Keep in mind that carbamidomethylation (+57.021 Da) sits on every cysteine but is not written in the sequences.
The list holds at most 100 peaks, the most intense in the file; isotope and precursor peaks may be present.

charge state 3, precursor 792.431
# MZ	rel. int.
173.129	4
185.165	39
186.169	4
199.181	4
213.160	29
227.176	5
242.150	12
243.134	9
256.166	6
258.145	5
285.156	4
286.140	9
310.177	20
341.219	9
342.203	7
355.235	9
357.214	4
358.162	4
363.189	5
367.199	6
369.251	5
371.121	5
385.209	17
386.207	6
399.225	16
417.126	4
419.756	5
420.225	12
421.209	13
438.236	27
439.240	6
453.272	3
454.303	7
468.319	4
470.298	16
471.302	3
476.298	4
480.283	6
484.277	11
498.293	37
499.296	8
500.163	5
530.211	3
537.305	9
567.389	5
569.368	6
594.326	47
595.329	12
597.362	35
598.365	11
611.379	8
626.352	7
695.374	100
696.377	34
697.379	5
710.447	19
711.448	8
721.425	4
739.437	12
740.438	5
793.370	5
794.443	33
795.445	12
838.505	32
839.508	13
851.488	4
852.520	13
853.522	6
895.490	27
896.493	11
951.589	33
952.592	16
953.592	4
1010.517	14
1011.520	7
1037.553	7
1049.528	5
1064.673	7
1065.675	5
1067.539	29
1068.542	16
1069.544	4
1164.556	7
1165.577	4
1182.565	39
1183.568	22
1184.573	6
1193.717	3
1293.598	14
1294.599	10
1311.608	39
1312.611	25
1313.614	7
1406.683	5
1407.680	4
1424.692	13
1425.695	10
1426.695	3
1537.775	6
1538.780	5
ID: VIEGVVLQLLEDGDTVTGVQYK
Probability correct: 99%
Chemical formula: C106H175N25O36 | Monoisotopic mass: 2374.2632 Da | Matched intensity: 90% | Bonds covered: 19 of 21 | Order not shown by the fragments: V1-I2, Y21-K22
Assignments: 185.165 = a2, 186.169 = a2 isotope, 199.181 = int LL-CO, 213.160 = b2, 227.176 = int LL, 242.150 = int LQ, 243.134 = int IE, 256.166 = int GVV, 258.145 = int VTG, 285.156 = int GVQ, 286.140 = int EGV, 310.177 = y2, 341.219 = int VLQ, 342.203 = b3, 355.235 = int LQL, 357.214 = int VTGV, 358.162 = int LED, 369.251 = int GVVL, 385.209 = int EGVV, 386.207 = int TGVQ, 399.225 = b4, 417.126 = int EDGD, 420.225 = y3-H2O, 421.209 = y3-NH3, 438.236 = y3, 439.240 = y3 isotope, 454.303 = int VLQL, 468.319 = int LQLL, 470.298 = a5, 471.302 = a5 isotope, 480.283 = b5-H2O, 484.277 = int QLLE, 498.293 = b5, 499.296 = b5 isotope, 537.305 = y4, 569.368 = a6, 594.326 = y5, 595.329 = y5 isotope, 597.362 = b6, 598.365 = b6 isotope, 695.374 = y6, 696.377 = y6 isotope, 697.379 = y6 2nd isotope, 710.447 = b7, 711.448 = b7 isotope, 794.443 = y7, 795.445 = y7 isotope, 838.505 = b8, 839.508 = b8 isotope, 895.490 = y8, 896.493 = y8 isotope, 951.589 = b9, 952.592 = b9 isotope, 953.592 = b9 2nd isotope, 1010.517 = y9, 1011.520 = y9 isotope, 1049.528 = y10-H2O, 1064.673 = b10, 1065.675 = b10 isotope, 1067.539 = y10, 1068.542 = y10 isotope, 1069.544 = y10 2nd isotope, 1164.556 = y11-H2O, 1182.565 = y11, 1183.568 = y11 isotope, 1184.573 = y11 2nd isotope, 1193.717 = b11, 1293.598 = y12-H2O, 1294.599 = y12-H2O isotope, 1311.608 = y12, 1312.611 = y12 isotope, 1313.614 = y12 2nd isotope, 1406.683 = y13-H2O, 1407.680 = y13-H2O isotope, 1424.692 = y13, 1425.695 = y13 isotope, 1426.695 = y13 2nd isotope, 1537.775 = y14, 1538.780 = y14 isotope

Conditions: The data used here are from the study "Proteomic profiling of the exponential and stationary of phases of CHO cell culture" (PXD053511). Taxon: Cricetulus griseus. Experimental condition: strain: CHO-K1GS (non-antibody producing); material: cell pellet; medium: CD FortiCHO with 4 mM L-glutamine; treatment: cycloheximide before harvest; dose: 100 µg/ml for 5 min; time: 96 h (exponential phase). The peptides come from proteins digested with trypsin. For these measurements the instrument was Orbitrap Eclipse and fragmentation was done by HCD.